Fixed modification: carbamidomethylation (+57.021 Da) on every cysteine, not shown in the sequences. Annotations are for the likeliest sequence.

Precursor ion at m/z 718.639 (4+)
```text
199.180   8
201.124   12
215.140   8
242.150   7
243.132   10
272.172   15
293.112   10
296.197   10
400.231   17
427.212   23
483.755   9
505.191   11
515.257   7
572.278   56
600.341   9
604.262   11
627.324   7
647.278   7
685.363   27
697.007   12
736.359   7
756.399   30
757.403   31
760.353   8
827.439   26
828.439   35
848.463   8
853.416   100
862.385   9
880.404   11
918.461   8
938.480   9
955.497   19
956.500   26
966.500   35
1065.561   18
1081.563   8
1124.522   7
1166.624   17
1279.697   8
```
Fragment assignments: 853.416 = y7; 966.500 = y8; 427.212 = y7²⁺; 1065.561 = y9; 1166.624 = y10; 880.404 = b8; 862.385 = b8-H2O; 483.755 = y8²⁺; 600.341 = int(PFLLE); 1279.697 = y11; 1124.522 = b10; 627.324 = y5
Possible sequences:
1. YSNDVTSLPFLLEILTVLPEEVHSR 90%
Modifications: none; Explained intensity: 37%; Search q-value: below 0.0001; From protein: Transportin-3 (TNPO3, Q9Y5L0); Residues: 133-157; Precursor neutral mass: 2870.527 Da; Residues the ladder does not order: Y1-L8, P9-F10, L11-I14, P19-E20, E21-R25

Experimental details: Sample origin: Homo sapiens. Experimental condition: material: anti-Flag immunoprecipitate from whole-cell lysate; extract: Flag affinity pull-down, SDS-PAGE gel bands. The enzyme used for digestion was trypsin. Acquired on Q Exactive HF with HCD.